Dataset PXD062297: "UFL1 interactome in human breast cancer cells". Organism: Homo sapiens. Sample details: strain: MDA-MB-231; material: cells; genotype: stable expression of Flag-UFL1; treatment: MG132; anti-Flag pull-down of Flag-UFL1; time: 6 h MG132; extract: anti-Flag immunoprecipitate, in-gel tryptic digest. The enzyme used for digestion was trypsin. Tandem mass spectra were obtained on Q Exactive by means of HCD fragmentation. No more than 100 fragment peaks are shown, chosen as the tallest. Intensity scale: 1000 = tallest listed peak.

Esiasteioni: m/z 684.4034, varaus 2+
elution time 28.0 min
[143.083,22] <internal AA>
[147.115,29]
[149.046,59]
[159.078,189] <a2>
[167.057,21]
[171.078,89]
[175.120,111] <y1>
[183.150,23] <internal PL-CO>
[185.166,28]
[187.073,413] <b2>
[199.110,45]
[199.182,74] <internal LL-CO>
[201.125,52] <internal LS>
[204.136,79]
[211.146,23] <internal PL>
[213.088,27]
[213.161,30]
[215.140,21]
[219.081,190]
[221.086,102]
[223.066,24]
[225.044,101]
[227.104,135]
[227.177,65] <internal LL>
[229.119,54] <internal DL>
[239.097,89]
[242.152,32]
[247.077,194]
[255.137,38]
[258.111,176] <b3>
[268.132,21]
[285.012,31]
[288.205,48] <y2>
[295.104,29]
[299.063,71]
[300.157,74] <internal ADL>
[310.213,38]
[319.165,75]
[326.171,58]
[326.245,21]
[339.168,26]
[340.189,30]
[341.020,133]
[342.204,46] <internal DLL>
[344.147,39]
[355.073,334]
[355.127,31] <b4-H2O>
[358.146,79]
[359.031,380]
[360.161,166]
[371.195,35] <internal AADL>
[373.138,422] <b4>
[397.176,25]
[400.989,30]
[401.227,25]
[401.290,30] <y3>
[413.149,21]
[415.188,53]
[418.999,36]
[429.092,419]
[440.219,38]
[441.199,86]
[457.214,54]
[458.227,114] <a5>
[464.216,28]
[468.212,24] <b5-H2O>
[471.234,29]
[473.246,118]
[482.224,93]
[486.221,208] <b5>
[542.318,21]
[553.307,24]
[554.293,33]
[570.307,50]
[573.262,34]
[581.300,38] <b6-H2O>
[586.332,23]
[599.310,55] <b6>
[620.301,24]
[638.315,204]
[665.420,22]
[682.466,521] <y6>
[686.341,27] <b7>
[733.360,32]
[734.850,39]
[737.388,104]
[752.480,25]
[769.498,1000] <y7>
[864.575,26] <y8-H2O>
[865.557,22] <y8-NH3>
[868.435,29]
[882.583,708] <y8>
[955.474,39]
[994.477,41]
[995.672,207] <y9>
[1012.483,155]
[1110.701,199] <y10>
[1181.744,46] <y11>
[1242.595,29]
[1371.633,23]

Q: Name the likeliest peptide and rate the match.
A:
* DAADLLSPLALLR - 99%

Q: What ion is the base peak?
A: The ion y7 accounts for m/z 769.498: the last 7 residues (SPLALLR), charge 1+.